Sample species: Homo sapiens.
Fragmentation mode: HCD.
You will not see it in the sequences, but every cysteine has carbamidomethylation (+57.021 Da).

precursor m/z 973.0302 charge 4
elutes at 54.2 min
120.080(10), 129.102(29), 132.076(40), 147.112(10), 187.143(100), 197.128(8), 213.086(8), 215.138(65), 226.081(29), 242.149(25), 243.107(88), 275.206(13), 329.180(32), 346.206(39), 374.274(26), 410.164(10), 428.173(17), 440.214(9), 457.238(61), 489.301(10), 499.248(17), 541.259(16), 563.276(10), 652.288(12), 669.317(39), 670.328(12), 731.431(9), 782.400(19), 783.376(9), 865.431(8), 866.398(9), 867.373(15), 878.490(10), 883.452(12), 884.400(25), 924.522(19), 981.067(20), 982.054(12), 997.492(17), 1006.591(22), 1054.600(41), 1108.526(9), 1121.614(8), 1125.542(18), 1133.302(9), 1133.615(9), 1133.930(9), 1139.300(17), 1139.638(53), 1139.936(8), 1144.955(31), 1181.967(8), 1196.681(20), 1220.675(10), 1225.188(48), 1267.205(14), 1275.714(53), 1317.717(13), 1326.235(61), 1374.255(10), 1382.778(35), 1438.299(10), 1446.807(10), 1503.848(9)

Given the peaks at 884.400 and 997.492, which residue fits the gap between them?
The residue matching the gap of 113.092 is leucine or isoleucine (L/I), residue mass 113.084.

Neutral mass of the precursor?
In daltons, 3888.092, from (m/z − 1.00728) × 4.

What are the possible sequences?
1. TLNQPDSQLQLTTGNGLFLSEGLKLVDKFLEDVKK (0.99)

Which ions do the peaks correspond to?
120.080 immonium F; 129.102 y1-18; 147.112 y1; 187.143 a2; 197.128 b2-18; 213.086 int. PD; 215.138 b2; 242.149 int. QL; 243.107 int. NQ; 275.206 y2; 329.180 b3; 374.274 y3; 428.173 int. QPDS; 440.214 b4-17; 457.238 b4; 489.301 y4; 541.259 int. PDSQL; 652.288 b6-17; 669.317 b6; 731.431 y6; 866.398 b8-18; 867.373 b8-17; 878.490 y7; 884.400 b8; 924.522 y16^2; 981.067 y17^2; 997.492 b9; 1006.591 y8; 1054.600 y18^2; 1108.526 b10-17; 1121.614 y9; 1125.542 b10; 1139.638 y20^2; 1144.955 y31^3; 1196.681 y21^2; 1220.675 y10; 1225.188 y22^2; 1267.205 y23-17^2; 1275.714 y23^2; 1317.717 y24-17^2; 1326.235 y24^2; 1374.255 y25-17^2; 1382.778 y25^2; 1438.299 y26-17^2; 1446.807 y26^2

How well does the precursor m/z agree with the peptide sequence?
Using the theoretical m/z of 973.0294, one obtains an error of +0.8 ppm.

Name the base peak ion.
That's a2 at m/z 187.143, in other words the first 2 residues (TL), charge 1+, minus CO.

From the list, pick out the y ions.
y1, y2, y3, y4, y6, y7, y8, y9, y10, y16, y17, y18, y20, y21, y22, y23, y24, y25, y26 and y31.